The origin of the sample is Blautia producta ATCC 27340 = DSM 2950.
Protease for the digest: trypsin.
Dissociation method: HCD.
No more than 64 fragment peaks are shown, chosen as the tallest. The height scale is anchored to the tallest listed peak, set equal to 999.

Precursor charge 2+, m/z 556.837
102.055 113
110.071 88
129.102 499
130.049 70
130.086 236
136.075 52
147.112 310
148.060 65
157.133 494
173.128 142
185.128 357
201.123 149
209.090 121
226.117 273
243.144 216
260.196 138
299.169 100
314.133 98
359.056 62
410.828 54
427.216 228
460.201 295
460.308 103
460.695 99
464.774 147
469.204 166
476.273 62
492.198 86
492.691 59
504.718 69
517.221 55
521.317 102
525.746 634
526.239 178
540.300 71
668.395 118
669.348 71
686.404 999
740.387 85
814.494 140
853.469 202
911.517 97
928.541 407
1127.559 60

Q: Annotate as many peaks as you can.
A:
mz,ion
147.11,y1 +K
260.20,y2 +I
460.31,y4 +SL
686.40,y6 +PE
814.49,y7 +K
928.54,y8 +N
464.77,y8++
521.32,y9++ +L
185.13,b2 +AL
299.17,b3 +N
740.39,b7
853.47,b8 +L
129.10,y1-H2O
130.09,y1-NH3
668.40,y6-H2O
911.52,y8-NH3
157.13,a2
173.13,int SL-CO
201.12,int SL
243.14,int NK
314.13,int PES
427.22,int PESL
540.30,int PESLI
102.06,E immonium

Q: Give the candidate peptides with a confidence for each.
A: ALNKPESLIK, 99%

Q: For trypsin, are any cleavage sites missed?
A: No, none.

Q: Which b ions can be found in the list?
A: b2, b3, b7 and b8.

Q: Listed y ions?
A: y1, y2, y4, y6, y7, y8 and y9.

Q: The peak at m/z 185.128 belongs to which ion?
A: m/z 185.128 is identified as b2, representing the first 2 residues (AL), charge 1+.